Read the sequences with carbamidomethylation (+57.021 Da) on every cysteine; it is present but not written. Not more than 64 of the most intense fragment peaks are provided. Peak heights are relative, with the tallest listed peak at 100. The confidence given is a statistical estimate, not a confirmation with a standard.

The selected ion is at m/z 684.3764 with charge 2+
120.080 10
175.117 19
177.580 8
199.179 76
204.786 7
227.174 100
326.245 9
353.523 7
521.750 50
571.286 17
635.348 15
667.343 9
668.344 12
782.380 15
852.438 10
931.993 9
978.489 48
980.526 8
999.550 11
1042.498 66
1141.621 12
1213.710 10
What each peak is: 175.12 (y1), 635.35 (y5), 782.38 (y6), 1042.50 (y8), 521.75 (y8²⁺), 571.29 (y9²⁺), 227.17 (b2), 326.25 (b3), 199.18 (a2), 120.08 (imm F)
Likeliest peptide: LLVPYM[+15.9949]FEALR
Probability: 0.98
Alternative assignments: none close
Modified residues: oxidation on M6
Elemental formula: C65H102N14O16S
Monoisotopic mass: 1366.7319 Da
Precursor mass error: +4.6 ppm
Intensity explained: 71%
Backbone bonds with an ion: 5 of 10
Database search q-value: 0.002
Protein: Probable 3-hydroxyacyl-CoA dehydrogenase B0272.3 (B0272.3, P41938)
Precursor neutral mass: 1366.738 Da
Residues whose order the peaks leave open: P4-Y5, F7-L10

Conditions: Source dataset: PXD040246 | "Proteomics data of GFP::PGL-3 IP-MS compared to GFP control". The material is from Caenorhabditis elegans. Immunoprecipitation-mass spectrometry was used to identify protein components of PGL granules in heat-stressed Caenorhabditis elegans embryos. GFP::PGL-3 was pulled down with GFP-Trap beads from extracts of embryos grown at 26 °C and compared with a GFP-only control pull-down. Recorded for this sample: material: embryos; treatment: heat stress (26 °C); extract: GFP-Trap immunoprecipitation. The peptides result from digestion with trypsin. How were the spectra acquired? On Orbitrap Exploris 480, using HCD.